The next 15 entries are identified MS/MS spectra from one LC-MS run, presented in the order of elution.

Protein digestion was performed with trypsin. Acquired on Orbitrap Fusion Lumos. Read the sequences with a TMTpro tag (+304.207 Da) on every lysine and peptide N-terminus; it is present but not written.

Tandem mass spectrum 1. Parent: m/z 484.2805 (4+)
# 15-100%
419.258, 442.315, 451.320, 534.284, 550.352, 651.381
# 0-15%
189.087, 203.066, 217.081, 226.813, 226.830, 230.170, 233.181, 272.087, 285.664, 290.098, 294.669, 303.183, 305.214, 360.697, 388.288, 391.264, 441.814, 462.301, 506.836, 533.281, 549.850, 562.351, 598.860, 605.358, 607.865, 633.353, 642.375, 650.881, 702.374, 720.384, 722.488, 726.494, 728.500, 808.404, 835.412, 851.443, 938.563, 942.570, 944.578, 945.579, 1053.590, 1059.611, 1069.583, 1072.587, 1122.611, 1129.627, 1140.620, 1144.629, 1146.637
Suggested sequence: NDVSDSEKK
Certainty: 0.99
Could also be: none
Theoretical neutral mass: 1933.0938 Da | Cleavages seen: 8 of 8 | Precursor neutral mass: 1933.093 Da
Fragment ions: y1 = 451.32, y2^2 = 442.32, y3^2 = 506.84, y4^2 = 550.35, y5^2 = 607.87, y6^2 = 651.38, b1 = 419.26, b2 = 534.28, b3 = 633.35, b4 = 720.38, b5 = 835.41, y5-18^2 = 598.86, y6-18^2 = 642.38, b4-18 = 702.37, a1 = 391.26, a3 = 605.36, internal SE-28 = 189.09, internal SD = 203.07, internal SE = 217.08, internal SDS-18 = 272.09, internal SDS = 290.10, internal EK = 562.35, cleaved tag = 305.21

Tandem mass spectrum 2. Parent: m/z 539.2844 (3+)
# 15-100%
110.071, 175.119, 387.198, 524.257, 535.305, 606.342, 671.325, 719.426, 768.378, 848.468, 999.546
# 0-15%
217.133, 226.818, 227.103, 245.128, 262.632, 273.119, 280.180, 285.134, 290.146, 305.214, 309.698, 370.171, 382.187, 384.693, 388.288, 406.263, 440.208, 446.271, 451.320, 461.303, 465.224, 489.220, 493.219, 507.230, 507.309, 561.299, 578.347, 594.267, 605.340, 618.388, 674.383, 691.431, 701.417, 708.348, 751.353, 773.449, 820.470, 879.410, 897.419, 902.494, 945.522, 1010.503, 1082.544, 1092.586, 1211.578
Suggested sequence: TEALEPFHPDR
Certainty: 0.99
Could also be: none
Theoretical neutral mass: 1614.8327 Da | Cleavages seen: 10 of 10 | Precursor neutral mass: 1614.831 Da
Fragment ions: y1 = 175.12, y2 = 290.15, y3 = 387.20, y4 = 524.26, y4^2 = 262.63, y5 = 671.33, y6 = 768.38, y6^2 = 384.69, y7 = 897.42, y8 = 1010.50, b1 = 406.26, b2 = 535.31, b3 = 606.34, b4 = 719.43, b5 = 848.47, b6 = 945.52, b7 = 1092.59, y2-17 = 273.12, y3-17 = 370.17, y4-17 = 507.23, y6-17 = 751.35, y7-18 = 879.41, y7-18^2 = 440.21, b4-18 = 701.42, a2 = 507.31, a3 = 578.35, a4 = 691.43, a5 = 820.47, internal PF-28 = 217.13, internal EP = 227.10, internal PF = 245.13, internal FH = 285.13, internal PFH = 382.19, internal PFHPD = 594.27, H immonium = 110.07, cleaved tag = 305.21

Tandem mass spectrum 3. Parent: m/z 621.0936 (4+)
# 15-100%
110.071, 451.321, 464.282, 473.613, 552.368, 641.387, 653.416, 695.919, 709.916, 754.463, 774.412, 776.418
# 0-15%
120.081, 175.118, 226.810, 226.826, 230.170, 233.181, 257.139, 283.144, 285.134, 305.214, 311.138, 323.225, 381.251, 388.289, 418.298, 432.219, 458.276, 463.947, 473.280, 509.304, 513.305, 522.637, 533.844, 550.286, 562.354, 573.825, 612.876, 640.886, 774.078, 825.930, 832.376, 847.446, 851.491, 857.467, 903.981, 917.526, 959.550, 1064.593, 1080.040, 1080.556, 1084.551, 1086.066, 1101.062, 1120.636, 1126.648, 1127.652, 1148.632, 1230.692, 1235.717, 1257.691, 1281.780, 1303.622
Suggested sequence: RSQILDEAKAEAEQER
Certainty: 0.90
Could also be: none
Theoretical neutral mass: 2480.3480 Da | Cleavages seen: 5 of 15 | Precursor neutral mass: 2480.345 Da
Fragment ions: y1 = 175.12, y3 = 432.22, y7 = 832.38, b6^2 = 509.30, b7^2 = 573.83, cleaved tag = 305.21

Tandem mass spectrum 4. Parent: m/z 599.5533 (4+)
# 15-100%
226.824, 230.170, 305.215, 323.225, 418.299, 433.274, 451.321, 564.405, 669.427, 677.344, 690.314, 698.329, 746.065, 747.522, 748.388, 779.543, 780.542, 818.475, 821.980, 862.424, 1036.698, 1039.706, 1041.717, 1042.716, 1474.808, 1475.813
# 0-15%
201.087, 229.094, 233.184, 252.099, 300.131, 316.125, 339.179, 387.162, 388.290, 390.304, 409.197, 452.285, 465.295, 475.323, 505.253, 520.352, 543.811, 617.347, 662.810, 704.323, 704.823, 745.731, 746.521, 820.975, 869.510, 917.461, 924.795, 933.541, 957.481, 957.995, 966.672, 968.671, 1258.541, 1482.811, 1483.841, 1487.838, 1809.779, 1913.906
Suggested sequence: QEDANFSNNAMAEAFK
Certainty: 0.90
Could also be: none
Theoretical neutral mass: 2394.1771 Da | Cleavages seen: 7 of 15 | Precursor neutral mass: 2394.184 Da
Fragment ions: y1 = 451.32, y3 = 669.43, y5 = 869.51, b1 = 433.27, b3 = 677.34, b4 = 748.39, b5 = 862.42, cleaved tag = 305.22

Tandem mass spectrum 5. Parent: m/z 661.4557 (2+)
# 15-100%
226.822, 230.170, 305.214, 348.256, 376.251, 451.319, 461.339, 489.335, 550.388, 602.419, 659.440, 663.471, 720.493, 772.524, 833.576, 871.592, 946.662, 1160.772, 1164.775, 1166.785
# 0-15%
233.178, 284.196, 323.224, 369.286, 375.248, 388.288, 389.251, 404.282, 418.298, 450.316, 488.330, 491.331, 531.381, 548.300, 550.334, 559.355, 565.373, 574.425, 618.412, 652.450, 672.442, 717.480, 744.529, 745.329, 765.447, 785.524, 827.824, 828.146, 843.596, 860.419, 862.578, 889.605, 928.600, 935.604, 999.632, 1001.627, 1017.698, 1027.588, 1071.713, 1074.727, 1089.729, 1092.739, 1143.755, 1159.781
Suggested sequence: AIIGLVK
Certainty: 0.98
Could also be: none
Theoretical neutral mass: 1320.8990 Da | Cleavages seen: 6 of 6 | Precursor neutral mass: 1320.897 Da
Fragment ions: y1 = 451.32, y2 = 550.39, y3 = 663.47, y4 = 720.49, y5 = 833.58, y6 = 946.66, b1 = 376.25, b2 = 489.34, b3 = 602.42, b4 = 659.44, b5 = 772.52, b6 = 871.59, a1 = 348.26, a2 = 461.34, a3 = 574.43, a5 = 744.53, a6 = 843.60, precursor-18^2 = 652.45, internal IIG = 284.20, cleaved tag = 305.21

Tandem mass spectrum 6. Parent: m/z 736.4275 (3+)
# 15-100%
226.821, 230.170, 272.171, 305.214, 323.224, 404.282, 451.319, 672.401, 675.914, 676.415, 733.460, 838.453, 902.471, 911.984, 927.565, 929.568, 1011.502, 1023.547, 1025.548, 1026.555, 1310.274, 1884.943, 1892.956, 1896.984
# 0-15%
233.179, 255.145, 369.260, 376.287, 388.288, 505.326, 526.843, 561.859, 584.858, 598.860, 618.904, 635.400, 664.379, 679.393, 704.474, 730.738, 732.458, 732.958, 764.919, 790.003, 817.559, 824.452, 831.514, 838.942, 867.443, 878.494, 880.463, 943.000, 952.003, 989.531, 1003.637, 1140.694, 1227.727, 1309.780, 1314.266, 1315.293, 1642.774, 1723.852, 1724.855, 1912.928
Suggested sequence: FSAEQLSHWLKPR
Certainty: 0.90
Could also be: none
Theoretical neutral mass: 2206.2508 Da | Cleavages seen: 7 of 12 | Precursor neutral mass: 2206.261 Da
Fragment ions: y2 = 272.17, y3 = 704.47, y4 = 817.56, y5 = 1003.64, y6 = 1140.69, y7 = 1227.73, y12^2 = 878.49, y2-17 = 255.15, cleaved tag = 305.21

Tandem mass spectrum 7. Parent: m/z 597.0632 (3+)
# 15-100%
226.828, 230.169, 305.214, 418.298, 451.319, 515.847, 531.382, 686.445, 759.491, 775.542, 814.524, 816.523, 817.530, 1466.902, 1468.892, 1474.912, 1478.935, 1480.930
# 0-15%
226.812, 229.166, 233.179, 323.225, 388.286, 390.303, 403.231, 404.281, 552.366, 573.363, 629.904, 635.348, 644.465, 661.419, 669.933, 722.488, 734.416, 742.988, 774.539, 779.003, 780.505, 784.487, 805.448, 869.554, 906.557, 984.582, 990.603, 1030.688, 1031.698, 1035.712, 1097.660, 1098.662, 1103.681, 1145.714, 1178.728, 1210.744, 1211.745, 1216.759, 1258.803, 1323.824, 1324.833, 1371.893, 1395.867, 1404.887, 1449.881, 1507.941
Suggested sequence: LIIDFKK
Certainty: 0.99
Could also be: none
Theoretical neutral mass: 1788.1695 Da | Cleavages seen: 6 of 6 | Precursor neutral mass: 1788.168 Da
Fragment ions: y1 = 451.32, y3 = 1030.69, y3^2 = 515.85, y4 = 1145.71, y4^2 = 573.36, y5 = 1258.80, y5^2 = 629.90, y6 = 1371.89, y6^2 = 686.45, b1 = 418.30, b2 = 531.38, b3 = 644.47, b4 = 759.49, b5 = 906.56, b6^2 = 669.93, b6-17^2 = 661.42, a1 = 390.30, cleaved tag = 305.21, y3 13C = 1031.70

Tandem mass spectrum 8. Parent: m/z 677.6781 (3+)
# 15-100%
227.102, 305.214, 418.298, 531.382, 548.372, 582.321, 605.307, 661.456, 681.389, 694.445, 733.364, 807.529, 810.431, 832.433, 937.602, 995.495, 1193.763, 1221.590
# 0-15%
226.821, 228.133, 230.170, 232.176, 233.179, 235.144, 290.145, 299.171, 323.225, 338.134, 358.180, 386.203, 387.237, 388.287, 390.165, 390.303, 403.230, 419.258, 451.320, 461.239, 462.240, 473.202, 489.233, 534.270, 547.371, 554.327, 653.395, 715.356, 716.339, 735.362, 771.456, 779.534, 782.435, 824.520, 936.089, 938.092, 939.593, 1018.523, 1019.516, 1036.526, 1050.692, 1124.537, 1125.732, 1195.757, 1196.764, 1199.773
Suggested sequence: GGYVEPEYVQAMLDR
Certainty: 0.99
Could also be: none
Theoretical neutral mass: 2030.0104 Da | Cleavages seen: 12 of 14 | Precursor neutral mass: 2030.012 Da
Fragment ions: y2 = 290.15, y3 = 403.23, y4 = 534.27, y5 = 605.31, y6 = 733.36, y7 = 832.43, y8 = 995.50, y9 = 1124.54, y10 = 1221.59, b2 = 419.26, b3 = 582.32, b4 = 681.39, b5 = 810.43, b7 = 1036.53, y3-17 = 386.20, y6-18 = 715.36, y6-17 = 716.34, y6-18^2 = 358.18, b7-18 = 1018.52, a3 = 554.33, a4 = 653.40, a5 = 782.44, internal VQA = 299.17, internal PEY = 390.17, internal YVEP = 489.23, cleaved tag = 305.21

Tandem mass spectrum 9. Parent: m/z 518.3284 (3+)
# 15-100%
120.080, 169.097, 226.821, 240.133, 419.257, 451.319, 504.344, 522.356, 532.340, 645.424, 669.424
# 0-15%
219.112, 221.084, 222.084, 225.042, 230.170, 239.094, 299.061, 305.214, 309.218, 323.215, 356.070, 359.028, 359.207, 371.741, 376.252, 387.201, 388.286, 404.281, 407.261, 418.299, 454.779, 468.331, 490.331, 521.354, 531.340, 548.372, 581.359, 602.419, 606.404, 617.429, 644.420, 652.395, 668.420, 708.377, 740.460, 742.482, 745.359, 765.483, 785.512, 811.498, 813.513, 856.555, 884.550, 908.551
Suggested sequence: NLLPAAFAK
Certainty: 0.99
Could also be: none
Theoretical neutral mass: 1551.9634 Da | Cleavages seen: 8 of 8 | Precursor neutral mass: 1551.963 Da
Fragment ions: y1 = 451.32, y2 = 522.36, y3 = 669.42, y4 = 740.46, y5 = 811.50, y6 = 908.55, y6^2 = 454.78, b1 = 419.26, b2 = 532.34, b3 = 645.42, b4 = 742.48, b5 = 813.51, b6 = 884.55, y3-17 = 652.40, a2 = 504.34, a3 = 617.43, a6 = 856.56, internal PA = 169.10, internal AF = 219.11, internal PAA = 240.13, internal PAAF = 387.20, F immonium = 120.08, cleaved tag = 305.21

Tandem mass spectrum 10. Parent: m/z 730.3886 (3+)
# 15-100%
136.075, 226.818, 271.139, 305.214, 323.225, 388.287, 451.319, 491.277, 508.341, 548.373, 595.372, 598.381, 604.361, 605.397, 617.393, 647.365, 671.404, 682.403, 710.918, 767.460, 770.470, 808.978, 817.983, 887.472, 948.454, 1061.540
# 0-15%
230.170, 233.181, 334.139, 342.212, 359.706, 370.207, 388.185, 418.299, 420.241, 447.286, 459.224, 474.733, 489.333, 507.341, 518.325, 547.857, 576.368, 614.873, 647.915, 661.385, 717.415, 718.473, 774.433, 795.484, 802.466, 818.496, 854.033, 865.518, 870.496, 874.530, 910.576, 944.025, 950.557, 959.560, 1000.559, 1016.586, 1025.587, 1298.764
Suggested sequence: AAAEADDIFGELSSGK
Certainty: 0.99
Could also be: none
Theoretical neutral mass: 2188.1509 Da | Cleavages seen: 11 of 15 | Precursor neutral mass: 2188.144 Da
Fragment ions: y1 = 451.32, y2 = 508.34, y3 = 595.37, y4 = 682.40, y5 = 795.48, y7^2 = 491.28, b2 = 447.29, b3 = 518.33, b4 = 647.37, b7 = 948.45, b8 = 1061.54, internal FGE = 334.14, cleaved tag = 305.21

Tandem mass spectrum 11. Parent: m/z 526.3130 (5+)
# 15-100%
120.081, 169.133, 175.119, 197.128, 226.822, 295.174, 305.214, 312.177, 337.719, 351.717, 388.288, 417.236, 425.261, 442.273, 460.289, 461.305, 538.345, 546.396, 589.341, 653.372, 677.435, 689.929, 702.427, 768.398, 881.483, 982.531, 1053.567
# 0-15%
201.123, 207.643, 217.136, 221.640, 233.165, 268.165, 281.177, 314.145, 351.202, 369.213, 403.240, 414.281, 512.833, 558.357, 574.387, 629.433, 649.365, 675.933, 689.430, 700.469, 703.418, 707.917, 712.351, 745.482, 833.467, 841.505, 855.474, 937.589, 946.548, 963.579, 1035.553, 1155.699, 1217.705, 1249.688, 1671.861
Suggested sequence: HFLMIKPVATLDDILHR
Certainty: 0.99
Could also be: none
Theoretical neutral mass: 2626.5278 Da | Cleavages seen: 15 of 16 | Precursor neutral mass: 2626.529 Da
Fragment ions: y1 = 175.12, y2 = 312.18, y3 = 425.26, y4 = 538.35, y5 = 653.37, y6 = 768.40, y7 = 881.48, y8 = 982.53, y9 = 1053.57, y11 = 1249.69, y12^2 = 841.51, b1 = 442.27, b1^2 = 221.64, b2 = 589.34, b2^2 = 295.17, b3 = 702.43, b3^2 = 351.72, b4 = 833.47, b4^2 = 417.24, b5 = 946.55, b6^2 = 689.93, b6^3 = 460.29, y9-18 = 1035.55, a1 = 414.28, internal PV-28 = 169.13, internal PV = 197.13, internal PVA = 268.17, internal PVAT = 369.21, internal IK = 546.40, internal KPV = 629.43, internal MIK = 677.44, internal KPVA = 700.47, F immonium = 120.08, cleaved tag = 305.21

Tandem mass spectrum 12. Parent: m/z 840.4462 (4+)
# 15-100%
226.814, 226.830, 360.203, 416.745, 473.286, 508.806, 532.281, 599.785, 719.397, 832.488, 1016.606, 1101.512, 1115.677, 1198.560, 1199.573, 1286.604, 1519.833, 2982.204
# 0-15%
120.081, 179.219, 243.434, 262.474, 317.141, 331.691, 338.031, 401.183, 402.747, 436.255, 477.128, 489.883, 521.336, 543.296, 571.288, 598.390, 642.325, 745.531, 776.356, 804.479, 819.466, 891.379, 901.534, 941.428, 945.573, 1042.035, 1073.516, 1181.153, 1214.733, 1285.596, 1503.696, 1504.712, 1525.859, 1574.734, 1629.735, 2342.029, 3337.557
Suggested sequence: SGVGGGILAVVPGVM[Oxidation]GIAAFSPPLDEDGNSVR
Certainty: 0.90
Could also be: none
Theoretical neutral mass: 3357.7563 Da | Cleavages seen: 14 of 31 | Precursor neutral mass: 3357.756 Da
Fragment ions: y5 = 532.28, y7 = 776.36, y8 = 891.38, y10 = 1101.51, y11 = 1198.56, y11^2 = 599.79, y12 = 1285.60, y14 = 1503.70, y15 = 1574.73, b6 = 719.40, b7 = 832.49, b8 = 945.57, b9 = 1016.61, b10 = 1115.68, b11 = 1214.73, internal PGVM[Oxidation] = 401.18, internal PGVM[Oxidation]GI = 571.29, F immonium = 120.08, y11 13C = 1199.57, y14 13C = 1504.71

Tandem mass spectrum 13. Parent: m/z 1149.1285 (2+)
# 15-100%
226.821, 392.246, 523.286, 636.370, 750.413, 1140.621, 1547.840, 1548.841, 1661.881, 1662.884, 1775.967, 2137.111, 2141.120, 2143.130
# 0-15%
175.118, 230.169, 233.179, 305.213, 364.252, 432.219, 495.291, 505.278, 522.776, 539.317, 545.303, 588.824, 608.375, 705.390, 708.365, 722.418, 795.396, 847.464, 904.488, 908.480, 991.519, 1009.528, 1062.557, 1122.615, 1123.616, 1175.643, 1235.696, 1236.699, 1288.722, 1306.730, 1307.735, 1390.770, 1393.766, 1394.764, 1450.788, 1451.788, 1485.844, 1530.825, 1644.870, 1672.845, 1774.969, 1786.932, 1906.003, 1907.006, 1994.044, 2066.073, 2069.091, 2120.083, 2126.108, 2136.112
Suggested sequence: SMLNPGSALLTLSYLGAER
Certainty: 0.99
Could also be: none
Theoretical neutral mass: 2296.2422 Da | Cleavages seen: 16 of 18 | Precursor neutral mass: 2296.242 Da
Fragment ions: y1 = 175.12, y4 = 432.22, y5 = 545.30, y6 = 708.37, y7 = 795.40, y8 = 908.48, y9 = 1009.53, y10 = 1122.62, y11 = 1235.70, y12 = 1306.73, y13 = 1393.77, y14 = 1450.79, y15 = 1547.84, y16 = 1661.88, y17 = 1774.97, y18 = 1906.00, b1 = 392.25, b2 = 523.29, b3 = 636.37, b4 = 750.41, b5 = 847.46, b6 = 904.49, b7 = 991.52, b8 = 1062.56, b9 = 1175.64, b10 = 1288.72, y15-17 = 1530.83, y16-17 = 1644.87, a1 = 364.25, a2 = 495.29, a3 = 608.38, a4 = 722.42, precursor-17^2 = 1140.62, internal PGSALL = 539.32, cleaved tag = 305.21, y10 13C = 1123.62, y11 13C = 1236.70, y12 13C = 1307.74, y13 13C = 1394.76, y14 13C = 1451.79

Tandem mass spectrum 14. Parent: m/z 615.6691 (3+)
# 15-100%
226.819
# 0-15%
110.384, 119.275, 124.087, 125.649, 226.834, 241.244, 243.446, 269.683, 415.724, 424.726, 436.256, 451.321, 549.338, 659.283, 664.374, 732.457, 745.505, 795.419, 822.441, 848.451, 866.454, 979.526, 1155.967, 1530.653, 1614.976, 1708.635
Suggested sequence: MLDTTLAMATVAFR
Certainty: 0.90
Could also be: none
Theoretical neutral mass: 1843.9861 Da | Cleavages seen: 6 of 13 | Precursor neutral mass: 1843.985 Da
Fragment ions: y7 = 795.42, b1 = 436.26, b2 = 549.34, b3 = 664.37, b5 = 866.45, b6 = 979.53, y8-18^2 = 424.73, b5-18 = 848.45

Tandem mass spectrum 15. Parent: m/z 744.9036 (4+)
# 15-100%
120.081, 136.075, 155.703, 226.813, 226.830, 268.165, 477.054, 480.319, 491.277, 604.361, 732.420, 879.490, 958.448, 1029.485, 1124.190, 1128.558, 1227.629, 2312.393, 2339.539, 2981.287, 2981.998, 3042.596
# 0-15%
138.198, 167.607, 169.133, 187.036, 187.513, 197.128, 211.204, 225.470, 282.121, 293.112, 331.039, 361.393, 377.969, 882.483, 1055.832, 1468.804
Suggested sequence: EGLQFYEVVPVALVVAGTQMATGHR
Certainty: 0.90
Could also be: none
Theoretical neutral mass: 2975.5864 Da | Cleavages seen: 8 of 24 | Precursor neutral mass: 2975.585 Da
Fragment ions: y9 = 958.45, y10 = 1029.49, y11 = 1128.56, y12 = 1227.63, b2 = 491.28, b3 = 604.36, b4 = 732.42, b5 = 879.49, internal PVA = 268.17, internal PVALV = 480.32, F immonium = 120.08, Y immonium = 136.08